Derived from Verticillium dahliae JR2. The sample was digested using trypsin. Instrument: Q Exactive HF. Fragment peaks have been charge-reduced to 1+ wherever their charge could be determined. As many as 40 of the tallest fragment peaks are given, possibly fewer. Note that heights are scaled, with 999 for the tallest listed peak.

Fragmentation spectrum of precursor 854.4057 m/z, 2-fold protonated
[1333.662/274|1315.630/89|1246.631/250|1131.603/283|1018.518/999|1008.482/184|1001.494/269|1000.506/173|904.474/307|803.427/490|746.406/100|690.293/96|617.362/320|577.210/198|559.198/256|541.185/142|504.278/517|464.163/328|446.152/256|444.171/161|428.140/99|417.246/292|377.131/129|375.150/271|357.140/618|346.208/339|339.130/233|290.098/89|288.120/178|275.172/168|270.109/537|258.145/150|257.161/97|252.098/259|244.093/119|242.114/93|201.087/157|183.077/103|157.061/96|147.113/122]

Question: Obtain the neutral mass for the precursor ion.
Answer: That works out to 1706.797 Da: (m/z − 1.00728) × 2.

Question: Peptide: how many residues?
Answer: Peptide length = 17 residues.

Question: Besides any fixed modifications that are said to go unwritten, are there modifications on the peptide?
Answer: The answer is yes: acetylation on the N-terminus.

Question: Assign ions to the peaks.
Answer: y1 +K 147.113 | y2 +Q 275.172 | y3 +A 346.208 | y4 +A 417.246 | y5 +S 504.278 | y6 +L 617.362 | y7 +E 746.406 | y8 +G 803.427 | y9 +T 904.474 | y10 +N 1018.518 | y11 +I 1131.603 | y12 +D 1246.631 | y13 +S 1333.662 | b2 +[Acetyl]-AS 201.087 | b3 +S 288.120 | b4 +S 375.150 | b6 +SD 577.210 | b7 +I 690.293 | y2-18 257.161 | y2-17 258.145 | y10-18 1000.506 | y10-17 1001.494 | b2-18 183.077 | b3-18 270.109 | b4-18 357.140 | b5-18 444.171 | b6-18 559.198 | internal SSD 290.098 | internal SSSD 377.131

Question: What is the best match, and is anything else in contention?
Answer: [Acetyl]-ASSSSDINTGELSAAQK 99%

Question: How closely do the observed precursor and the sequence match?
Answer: Since the calculated m/z is 854.4052, the error works out to +0.6 ppm.

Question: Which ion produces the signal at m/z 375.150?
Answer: The ion b4 accounts for m/z 375.150: the first 4 residues (ASSS), charge 1+.

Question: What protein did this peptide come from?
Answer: K Homology domain-containing protein (VDGE_05524, A0A444RT57), residues 2 to 18 (not unique: other genes encoding it, 1).